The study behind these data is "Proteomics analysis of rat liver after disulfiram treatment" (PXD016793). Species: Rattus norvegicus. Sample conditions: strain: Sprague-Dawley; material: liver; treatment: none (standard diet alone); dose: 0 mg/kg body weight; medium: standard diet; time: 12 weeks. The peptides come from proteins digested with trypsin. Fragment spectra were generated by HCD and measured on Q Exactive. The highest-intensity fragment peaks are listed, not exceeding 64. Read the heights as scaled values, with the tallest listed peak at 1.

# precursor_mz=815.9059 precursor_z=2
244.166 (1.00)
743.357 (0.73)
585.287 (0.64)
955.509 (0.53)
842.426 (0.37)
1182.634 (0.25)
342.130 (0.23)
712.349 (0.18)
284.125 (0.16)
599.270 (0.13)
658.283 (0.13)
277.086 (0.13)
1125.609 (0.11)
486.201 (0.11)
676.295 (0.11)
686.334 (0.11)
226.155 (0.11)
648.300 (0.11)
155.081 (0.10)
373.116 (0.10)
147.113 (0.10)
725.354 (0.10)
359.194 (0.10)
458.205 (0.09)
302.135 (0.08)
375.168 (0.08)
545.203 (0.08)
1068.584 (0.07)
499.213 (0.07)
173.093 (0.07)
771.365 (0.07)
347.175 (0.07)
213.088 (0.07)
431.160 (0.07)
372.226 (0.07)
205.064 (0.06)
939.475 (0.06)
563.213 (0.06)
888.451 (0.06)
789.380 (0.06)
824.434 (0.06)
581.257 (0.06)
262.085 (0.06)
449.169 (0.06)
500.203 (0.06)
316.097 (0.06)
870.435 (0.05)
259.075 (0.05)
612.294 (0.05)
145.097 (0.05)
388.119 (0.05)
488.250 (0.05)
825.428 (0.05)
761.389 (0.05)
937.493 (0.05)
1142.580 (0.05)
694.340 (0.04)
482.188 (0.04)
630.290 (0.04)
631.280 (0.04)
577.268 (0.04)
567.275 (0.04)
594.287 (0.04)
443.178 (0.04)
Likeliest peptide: ATEM(ox)GGILVGTPEDPK, probability 0.99
Modified residues: oxidation on M4; Elemental formula: C69H115N17O26S; Intensity explained: 80%; Cleavages seen: 13 of 15; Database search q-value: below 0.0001; Species: Rattus norvegicus
Ion assignments:
244.166 (1.00) = y2
743.357 (0.73) = y7
585.287 (0.64) = y5
955.509 (0.53) = y9
842.426 (0.37) = y8
1182.634 (0.25) = y12
342.130 (0.23) = internal PED
712.349 (0.18) = ?
284.125 (0.16) = b3-H2O
599.270 (0.13) = ?
658.283 (0.13) = b7-H2O
277.086 (0.13) = internal EM(ox)
1125.609 (0.11) = y11
486.201 (0.11) = ?
676.295 (0.11) = b7
686.334 (0.11) = y6
226.155 (0.11) = y2-H2O
648.300 (0.11) = a7
155.081 (0.10) = b2-H2O
373.116 (0.10) = ?
147.113 (0.10) = y1
725.354 (0.10) = ?
359.194 (0.10) = y3
458.205 (0.09) = ?
302.135 (0.08) = b3
375.168 (0.08) = internal M(ox)GGI
545.203 (0.08) = b6-H2O
1068.584 (0.07) = y10
499.213 (0.07) = b6-CH4SO
173.093 (0.07) = b2
771.365 (0.07) = b8-H2O
347.175 (0.07) = ?
213.088 (0.07) = internal DP
431.160 (0.07) = b4-H2O
372.226 (0.07) = ?
205.064 (0.06) = internal M(ox)G
939.475 (0.06) = ?
563.213 (0.06) = b6
888.451 (0.06) = b9
789.380 (0.06) = b8
824.434 (0.06) = ?
581.257 (0.06) = ?
262.085 (0.06) = internal M(ox)GG
449.169 (0.06) = b4
500.203 (0.06) = ?
316.097 (0.06) = ?
870.435 (0.05) = b9-H2O
259.075 (0.05) = internal EM(ox)-H2O
612.294 (0.05) = b7-CH4SO
145.097 (0.05) = a2
388.119 (0.05) = ?
488.250 (0.05) = ?
825.428 (0.05) = ?
761.389 (0.05) = a8
937.493 (0.05) = y9-H2O
1142.580 (0.05) = ?
694.340 (0.04) = ?
482.188 (0.04) = ?
630.290 (0.04) = ?
631.280 (0.04) = ?
577.268 (0.04) = ?
567.275 (0.04) = y5-H2O
594.287 (0.04) = ?
443.178 (0.04) = internal TPED